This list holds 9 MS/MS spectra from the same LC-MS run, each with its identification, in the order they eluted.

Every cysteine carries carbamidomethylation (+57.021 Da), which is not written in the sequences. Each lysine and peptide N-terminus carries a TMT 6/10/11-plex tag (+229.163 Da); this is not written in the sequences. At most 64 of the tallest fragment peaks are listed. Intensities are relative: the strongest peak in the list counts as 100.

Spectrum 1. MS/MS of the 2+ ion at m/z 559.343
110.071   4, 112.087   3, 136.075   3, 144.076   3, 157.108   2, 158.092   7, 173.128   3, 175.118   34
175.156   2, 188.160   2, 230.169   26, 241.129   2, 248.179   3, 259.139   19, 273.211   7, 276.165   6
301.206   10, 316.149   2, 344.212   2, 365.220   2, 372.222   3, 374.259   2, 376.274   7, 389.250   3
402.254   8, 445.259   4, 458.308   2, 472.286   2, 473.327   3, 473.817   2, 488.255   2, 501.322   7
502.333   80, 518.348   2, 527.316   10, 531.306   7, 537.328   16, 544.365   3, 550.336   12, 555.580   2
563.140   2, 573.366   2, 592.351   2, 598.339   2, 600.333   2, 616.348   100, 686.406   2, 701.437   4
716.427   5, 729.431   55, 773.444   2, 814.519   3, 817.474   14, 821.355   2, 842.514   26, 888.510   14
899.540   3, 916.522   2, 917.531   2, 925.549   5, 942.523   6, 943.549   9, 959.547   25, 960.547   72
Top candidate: ATVDLITR
Match confidence: very strong, 99%
Calculated mass: 1116.6706 Da
Protein: Fatty acid synthase (FASN, A0ABI7YDG3)
Protein's organism: Felis catus
Specificity: one end was not made by the enzyme
Stretches of unproven order: none
Labelled peaks:
175.118  y1 +R
276.165  y2 +T
389.250  y3 +I
502.333  y4 +L
716.427  y6 +VD
817.474  y7 +T
301.206  b1 +A
402.254  b2 +T
501.322  b3 +V
616.348  b4 +D
729.431  b5 +L
842.514  b6 +I
157.108  y1-H2O
158.092  y1-NH3
259.139  y2-NH3
372.222  y3-NH3
600.333  y5-NH3
598.339  b4-H2O
925.549  b7-H2O
273.211  a1
374.259  a2
473.327  a3
701.437  a5
814.519  a6
550.336  prec-H2O^2+
316.149  TVD internal
112.087  immonium R-NH3
230.169  whole tag

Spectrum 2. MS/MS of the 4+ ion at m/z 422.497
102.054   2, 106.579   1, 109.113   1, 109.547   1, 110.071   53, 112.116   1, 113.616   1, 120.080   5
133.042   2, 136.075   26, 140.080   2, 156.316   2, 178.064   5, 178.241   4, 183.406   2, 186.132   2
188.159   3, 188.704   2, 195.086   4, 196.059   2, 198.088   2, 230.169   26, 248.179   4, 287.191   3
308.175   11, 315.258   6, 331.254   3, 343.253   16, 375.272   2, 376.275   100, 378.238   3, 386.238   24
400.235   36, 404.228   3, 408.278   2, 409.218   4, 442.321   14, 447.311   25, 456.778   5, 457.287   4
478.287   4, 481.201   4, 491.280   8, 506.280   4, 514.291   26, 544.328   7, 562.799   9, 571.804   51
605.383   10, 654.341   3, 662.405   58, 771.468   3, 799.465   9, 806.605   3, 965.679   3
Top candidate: IVYGHLDDPAK isolated at M+1
Match confidence: very strong, 99%
Calculated mass: 1684.9554 Da
Protein: Aconitate hydratase, mitochondrial (ACO2, A0ABI8ADN6)
Protein's organism: Felis catus
Stretches of unproven order: none
Labelled peaks:
376.275  y1 +K
447.311  y2 +A
343.253  b1 +I
442.321  b2 +V
605.383  b3 +Y
662.405  b4 +G
799.465  b5 +H
400.235  b5^2+
456.778  b6^2+ +L
514.291  b7^2+ +D
571.804  b8^2+ +D
562.799  b8-H2O^2+
315.258  a1
771.468  a5
195.086  GH internal
308.175  GHL internal
481.201  HLDD internal
110.071  immonium H
136.075  immonium Y
230.169  whole tag
457.287  b6^2+ iso1

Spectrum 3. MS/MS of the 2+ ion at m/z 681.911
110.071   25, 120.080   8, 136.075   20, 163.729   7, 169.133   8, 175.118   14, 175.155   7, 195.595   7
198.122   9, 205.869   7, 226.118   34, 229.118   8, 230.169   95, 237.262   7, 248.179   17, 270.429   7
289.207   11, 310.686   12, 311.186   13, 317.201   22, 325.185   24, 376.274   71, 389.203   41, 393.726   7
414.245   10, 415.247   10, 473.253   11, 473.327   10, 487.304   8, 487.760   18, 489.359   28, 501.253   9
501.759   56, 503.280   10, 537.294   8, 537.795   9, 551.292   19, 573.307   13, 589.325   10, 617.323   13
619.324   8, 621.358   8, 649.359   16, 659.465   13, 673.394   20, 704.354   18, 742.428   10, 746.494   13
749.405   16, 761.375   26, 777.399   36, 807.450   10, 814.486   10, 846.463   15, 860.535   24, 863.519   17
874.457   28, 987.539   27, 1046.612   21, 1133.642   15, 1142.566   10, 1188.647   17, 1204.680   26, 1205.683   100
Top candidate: SWNSGIIK
Match confidence: very strong, 99%
Calculated mass: 1361.8073 Da
Specificity: one end was not made by the enzyme
Stretches of unproven order: none
Labelled peaks:
376.274  y1 +K
489.359  y2 +I
659.465  y4 +GI
746.494  y5 +S
860.535  y6 +N
1046.612  y7 +W
317.201  b1 +S
503.280  b2 +W
617.323  b3 +N
704.354  b4 +S
761.375  b5 +G
874.457  b6 +I
987.539  b7 +I
289.207  a1
589.325  a3
846.463  a6
673.394  prec-NH3^2+
230.169  whole tag

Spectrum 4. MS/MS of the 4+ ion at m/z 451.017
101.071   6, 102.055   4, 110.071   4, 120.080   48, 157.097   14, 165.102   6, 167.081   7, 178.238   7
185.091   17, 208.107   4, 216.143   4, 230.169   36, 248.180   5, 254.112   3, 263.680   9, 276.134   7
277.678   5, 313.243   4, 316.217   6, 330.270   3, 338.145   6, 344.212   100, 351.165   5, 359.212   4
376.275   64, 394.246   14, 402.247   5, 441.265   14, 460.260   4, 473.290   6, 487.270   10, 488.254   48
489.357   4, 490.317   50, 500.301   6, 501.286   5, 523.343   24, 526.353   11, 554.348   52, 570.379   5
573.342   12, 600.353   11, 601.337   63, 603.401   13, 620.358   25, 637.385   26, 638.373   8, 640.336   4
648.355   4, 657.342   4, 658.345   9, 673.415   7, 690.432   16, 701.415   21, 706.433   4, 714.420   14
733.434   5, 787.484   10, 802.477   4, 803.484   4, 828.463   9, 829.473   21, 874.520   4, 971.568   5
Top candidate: NPLFQPSPSLNK isolated at M+1
Match confidence: very strong, 99%
Calculated mass: 1799.0347 Da
Protein: 3-hydroxyacyl-CoA dehydrogenase (HADH, A0ABI7YAW0)
Protein's organism: Felis catus
Stretches of unproven order: none
Labelled peaks:
376.275  y1 +K
490.317  y2 +N
603.401  y3 +L
690.432  y4 +S
787.484  y5 +P
394.246  y5^2+
874.520  y6 +S
971.568  y7 +P
344.212  b1 +N
441.265  b2 +P
554.348  b3 +L
701.415  b4 +F
829.473  b5 +Q
473.290  y2-NH3
316.217  a1
526.353  a3
673.415  a4
157.097  PS-CO internal
167.081  PS-H2O internal
185.091  PS internal
276.134  FQ internal
101.071  immonium Q
120.080  immonium F
230.169  whole tag

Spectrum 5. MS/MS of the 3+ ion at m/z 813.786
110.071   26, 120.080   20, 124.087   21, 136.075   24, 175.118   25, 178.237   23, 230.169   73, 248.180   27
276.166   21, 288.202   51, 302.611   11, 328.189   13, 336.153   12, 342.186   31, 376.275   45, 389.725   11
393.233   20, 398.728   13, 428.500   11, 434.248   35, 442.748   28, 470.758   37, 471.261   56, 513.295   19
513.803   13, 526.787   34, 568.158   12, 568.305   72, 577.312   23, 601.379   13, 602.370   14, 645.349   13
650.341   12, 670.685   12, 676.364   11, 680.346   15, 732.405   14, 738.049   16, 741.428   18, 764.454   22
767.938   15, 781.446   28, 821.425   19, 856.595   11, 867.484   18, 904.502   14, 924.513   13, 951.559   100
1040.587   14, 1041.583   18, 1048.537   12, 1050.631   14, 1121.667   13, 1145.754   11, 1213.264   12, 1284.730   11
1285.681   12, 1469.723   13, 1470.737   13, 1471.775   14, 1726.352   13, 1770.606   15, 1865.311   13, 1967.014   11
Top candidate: TQHSLAGQTYAVPLIQPDLR isolated at M+2
Match confidence: very strong, 99%
Calculated mass: 2436.3328 Da
Protein: WASH complex subunit 1 (WASHC1, A0ABI7Z118)
Protein's organism: Felis catus
Stretches of unproven order: T1-S4, P13-L14, I15-D18
Labelled peaks:
175.118  y1 +R
288.202  y2 +L
741.428  y6
951.559  y8 +PL
1050.631  y9 +V
1121.667  y10 +A
1284.730  y11 +Y
342.186  b4^2+
398.728  b5^2+ +L
867.484  b6 +A
434.248  b6^2+
924.513  b7 +G
526.787  b8^2+ +Q
577.312  b9^2+ +T
389.725  b5-H2O^2+
568.305  b9-H2O^2+
336.153  TYA internal
110.071  immonium H
136.075  immonium Y
230.169  whole tag

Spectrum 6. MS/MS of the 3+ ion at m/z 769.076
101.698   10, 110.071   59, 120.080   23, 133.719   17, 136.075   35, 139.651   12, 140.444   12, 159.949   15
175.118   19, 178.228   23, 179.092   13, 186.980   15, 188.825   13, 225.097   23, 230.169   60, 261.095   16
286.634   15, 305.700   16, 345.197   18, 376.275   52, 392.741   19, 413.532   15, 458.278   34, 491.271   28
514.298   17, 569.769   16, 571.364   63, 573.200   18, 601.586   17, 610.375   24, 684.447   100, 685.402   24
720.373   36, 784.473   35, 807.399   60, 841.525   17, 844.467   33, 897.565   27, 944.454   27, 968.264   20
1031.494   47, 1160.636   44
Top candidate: DIILPTYDISHSTLEAMR isolated at M+1
Match confidence: very strong, 99%
Calculated mass: 2303.2034 Da
Protein: Glycosyl transferase CAP10 domain-containing protein (POGLUT3, A0ABI7XIP8)
Protein's organism: Felis catus
Stretches of unproven order: P5-D8, T13-M17
Labelled peaks:
175.118  y1 +R
720.373  y6
807.399  y7 +S
944.454  y8 +H
1031.494  y9 +S
345.197  b1 +D
458.278  b2 +I
571.364  b3 +I
684.447  b4 +L
1160.636  b8
225.097  SH internal
110.071  immonium H
136.075  immonium Y
230.169  whole tag

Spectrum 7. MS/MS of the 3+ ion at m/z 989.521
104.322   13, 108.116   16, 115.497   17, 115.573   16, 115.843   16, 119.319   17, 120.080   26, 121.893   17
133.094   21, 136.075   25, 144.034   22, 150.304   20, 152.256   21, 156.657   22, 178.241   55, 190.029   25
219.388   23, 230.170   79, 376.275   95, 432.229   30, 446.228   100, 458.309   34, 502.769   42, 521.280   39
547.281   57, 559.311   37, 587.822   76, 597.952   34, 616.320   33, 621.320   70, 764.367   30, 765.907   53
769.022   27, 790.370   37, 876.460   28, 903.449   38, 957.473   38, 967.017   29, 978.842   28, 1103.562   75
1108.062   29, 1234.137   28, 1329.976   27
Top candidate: RN(deam)DFQLIGIQDGYLSLLQDSGEVR
Match confidence: strong, 90%
Calculated mass: 2965.5348 Da
Protein: Eukaryotic translation initiation factor 5A (EIF5A, A0ABI7XWN2)
Protein's organism: Felis catus
Stretches of unproven order: R1-D3, F4-Q5, I9-D11, G12-L14, S15-L16, Q18-D19, S20-R24
Labelled peaks:
547.281  y5
790.370  y7 +QD
903.449  y8 +L
1103.562  y10 +SL
616.320  b3 +RN(deam)D
446.228  b5^2+ +FQ
502.769  b6^2+ +L
559.311  b7^2+ +I
587.822  b8^2+ +G
765.907  b11^2+ +IQD
120.080  immonium F
136.075  immonium Y
230.170  whole tag

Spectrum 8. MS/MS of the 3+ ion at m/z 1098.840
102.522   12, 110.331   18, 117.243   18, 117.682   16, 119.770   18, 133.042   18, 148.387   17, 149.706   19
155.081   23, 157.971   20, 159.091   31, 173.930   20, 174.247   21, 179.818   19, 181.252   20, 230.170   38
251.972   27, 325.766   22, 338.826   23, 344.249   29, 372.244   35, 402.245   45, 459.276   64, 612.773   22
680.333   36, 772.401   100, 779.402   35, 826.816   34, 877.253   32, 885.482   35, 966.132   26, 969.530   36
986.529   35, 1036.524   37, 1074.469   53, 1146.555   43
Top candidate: AASPSELTCPPGWEWEDDAWVYDINR isolated at M+1
Match confidence: strong, 90%
Calculated mass: 3292.4974 Da
Protein: C2 domain-containing protein (MYOF, A0ABI7XJ63)
Protein's organism: Felis catus
Stretches of unproven order: A1-A2, P4-E6, P10-D18, A19-W20, Y22-D23, I24-R26
Labelled peaks:
402.245  y3 +INR
680.333  y5 +YD
779.402  y6 +V
1036.524  y8 +AW
1074.469  y17^2+
372.244  b2 +AA
459.276  b3 +S
772.401  b6 +PSE
885.482  b7 +L
986.529  b8 +T
1146.555  b9 +C
344.249  a2
155.081  PG internal
133.042  immonium C(cam)
159.091  immonium W
230.170  whole tag

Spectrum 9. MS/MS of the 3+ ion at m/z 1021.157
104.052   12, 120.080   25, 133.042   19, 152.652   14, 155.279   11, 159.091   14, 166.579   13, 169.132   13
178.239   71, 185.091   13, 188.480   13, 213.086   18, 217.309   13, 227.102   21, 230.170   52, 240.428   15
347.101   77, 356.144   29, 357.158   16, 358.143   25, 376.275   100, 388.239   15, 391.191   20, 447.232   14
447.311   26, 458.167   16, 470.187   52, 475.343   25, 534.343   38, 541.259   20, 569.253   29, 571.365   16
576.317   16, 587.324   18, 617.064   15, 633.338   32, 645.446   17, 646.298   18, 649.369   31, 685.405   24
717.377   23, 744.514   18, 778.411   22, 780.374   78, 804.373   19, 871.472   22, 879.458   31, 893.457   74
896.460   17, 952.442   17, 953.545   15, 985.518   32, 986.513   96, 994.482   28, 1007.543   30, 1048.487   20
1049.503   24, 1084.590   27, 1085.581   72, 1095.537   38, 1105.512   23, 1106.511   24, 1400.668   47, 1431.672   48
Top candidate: LLN(deam)NWDVCADMVGTFTDTEDSAK
Match confidence: strong, 90%
Calculated mass: 3060.4462 Da
Protein: Retinol binding protein 4 (RBP4, M5AXY1)
Protein's organism: Felis catus
Stretches of unproven order: L1-N3, W5-D6, C8-D10, M11-V12, G13-F15
Labelled peaks:
376.275  y1 +K
447.311  y2 +A
534.343  y3 +S
649.369  y4 +D
778.411  y5 +E
879.458  y6 +T
994.482  y7 +D
1095.537  y8 +T
1400.668  y11 +GTF
571.365  b3 +LLN(deam)
685.405  b4 +N
986.513  b6 +WD
1085.581  b7 +V
1431.672  b10 +CAD
347.101  CAD internal
104.052  immonium M
120.080  immonium F
133.042  immonium C(cam)
159.091  immonium W
230.170  whole tag

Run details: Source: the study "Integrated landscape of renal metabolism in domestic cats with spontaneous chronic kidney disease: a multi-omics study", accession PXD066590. The analysed material came from Felis catus. The sample: material: kidney cortex. Cleavage enzyme: trypsin. Tandem mass spectra were obtained on Orbitrap Fusion Lumos.